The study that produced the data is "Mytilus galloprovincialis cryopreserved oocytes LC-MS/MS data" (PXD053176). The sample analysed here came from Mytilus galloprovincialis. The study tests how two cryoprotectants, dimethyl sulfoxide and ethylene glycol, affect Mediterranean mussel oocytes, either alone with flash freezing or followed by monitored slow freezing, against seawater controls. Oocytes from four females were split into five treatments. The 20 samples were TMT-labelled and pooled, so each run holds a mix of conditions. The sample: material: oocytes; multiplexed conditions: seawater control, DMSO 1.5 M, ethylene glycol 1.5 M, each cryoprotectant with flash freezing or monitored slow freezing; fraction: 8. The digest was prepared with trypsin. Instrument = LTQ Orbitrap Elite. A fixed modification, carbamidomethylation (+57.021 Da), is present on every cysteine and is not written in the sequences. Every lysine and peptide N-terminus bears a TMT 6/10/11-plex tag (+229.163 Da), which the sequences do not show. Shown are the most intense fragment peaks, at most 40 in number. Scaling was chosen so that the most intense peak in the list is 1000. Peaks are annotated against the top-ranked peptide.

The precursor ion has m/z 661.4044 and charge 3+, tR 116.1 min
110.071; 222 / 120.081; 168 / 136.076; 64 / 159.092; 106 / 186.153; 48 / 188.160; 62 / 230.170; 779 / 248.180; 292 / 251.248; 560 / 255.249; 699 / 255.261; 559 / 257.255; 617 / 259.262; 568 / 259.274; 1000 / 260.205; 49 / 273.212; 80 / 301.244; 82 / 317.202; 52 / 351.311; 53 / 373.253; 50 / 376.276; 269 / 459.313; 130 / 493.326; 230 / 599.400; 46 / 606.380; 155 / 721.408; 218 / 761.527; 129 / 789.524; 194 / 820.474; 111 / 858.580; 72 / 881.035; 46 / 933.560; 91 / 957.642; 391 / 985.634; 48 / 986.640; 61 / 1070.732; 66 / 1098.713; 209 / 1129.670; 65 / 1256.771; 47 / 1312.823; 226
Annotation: y1+ +K 376.28, b3+ +TKT 789.52, b5+ +PV 985.63, b5++ 493.33, b7++ +LV 599.40, b8+ +D 1312.82, y2-CH4SO+ 459.31, y3-CH4SO+ 606.38, y4-CH4SO+ 721.41, y5-CH4SO+ 820.47, y6-CH4SO+ 933.56, a3+ 761.53, imm. F 120.08, tag ion 230.17
Assignment: TKTPVLVDFM(ox)K [high]
Mods: oxidation on M10 | Calculated mass: 1981.1891 Da | Matched intensity: 31% | Bond coverage: 5 of 10 | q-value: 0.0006 | Source protein: alpha-L-fucosidase (MGAL_10B060485, A0A8B6HR56) | Position in protein: 327-337 | Species: Mytilus galloprovincialis | Residues whose order the peaks leave open: T1-T3, P4-V5, L6-V7, F9-M10